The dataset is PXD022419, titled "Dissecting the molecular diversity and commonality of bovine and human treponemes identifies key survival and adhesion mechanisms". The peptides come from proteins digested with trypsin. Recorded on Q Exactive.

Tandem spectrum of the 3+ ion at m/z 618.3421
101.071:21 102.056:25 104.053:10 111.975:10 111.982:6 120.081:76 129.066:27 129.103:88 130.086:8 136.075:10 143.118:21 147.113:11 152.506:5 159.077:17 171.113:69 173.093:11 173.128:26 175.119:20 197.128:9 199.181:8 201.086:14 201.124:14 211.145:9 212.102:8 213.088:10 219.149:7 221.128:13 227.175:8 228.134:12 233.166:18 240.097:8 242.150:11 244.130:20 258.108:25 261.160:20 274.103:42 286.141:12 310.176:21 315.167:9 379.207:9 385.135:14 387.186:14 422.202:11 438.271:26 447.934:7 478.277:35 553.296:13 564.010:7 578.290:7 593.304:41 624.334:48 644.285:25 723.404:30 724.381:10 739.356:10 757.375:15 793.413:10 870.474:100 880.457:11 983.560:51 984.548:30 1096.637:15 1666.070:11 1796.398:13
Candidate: LGAETGDLILFVADKYK
Confidence: 0.99
Molecular formula: C86H137N19O26
Calculated mass: 1851.9982 Da
Precursor error: +3.4 ppm
Explained intensity: 60%
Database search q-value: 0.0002
Source protein: Aspartate--tRNA(Asp/Asn) ligase (aspS, S6A155)
Location: 386-402
Precursor neutral mass: 1852.004 Da
Order taken from the database: L1-G2, E4-D7, I9-F11
Fragment annotation:
101.071 21 int GA-28
102.056 25 Imm-E
104.053 10 ?
111.975 10 ?
111.982 6 ?
120.081 76 Imm-F
129.066 27 int GA
129.103 88 y1-18
130.086 8 y1-17
136.075 10 Imm-Y
143.118 21 a2
147.113 11 y1
152.506 5 ?
159.077 17 int TG
171.113 69 b2
173.093 11 int AE-28
173.128 26 ?
175.119 20 ?
197.128 9 ?
199.181 8 int LI-28
201.086 14 int AE
201.124 14 ?
211.145 9 ?
212.102 8 ?
213.088 10 ?
219.149 7 ?
221.128 13 ?
227.175 8 int LI
228.134 12 ?
233.166 18 int LF-28
240.097 8 int GAE-18
242.150 11 b3
244.130 20 int DK
258.108 25 int GAE
261.160 20 int LF
274.103 42 int TGD
286.141 12 int GDL
310.176 21 y2
315.167 9 int ADK
379.207 9 ?
385.135 14 ?
387.186 14 int TGDL
422.202 11 ?
438.271 26 y3
447.934 7 ?
478.277 35 ?
553.296 13 y4
564.010 7 ?
578.290 7 ?
593.304 41 ?
624.334 48 y5
644.285 25 b7
723.404 30 y6
724.381 10 ?
739.356 10 b8-18
757.375 15 b8
793.413 10 ?
870.474 100 ?
880.457 11 ?
983.560 51 ?
984.548 30 ?
1096.637 15 y9
1666.070 11 ?
1796.398 13 ?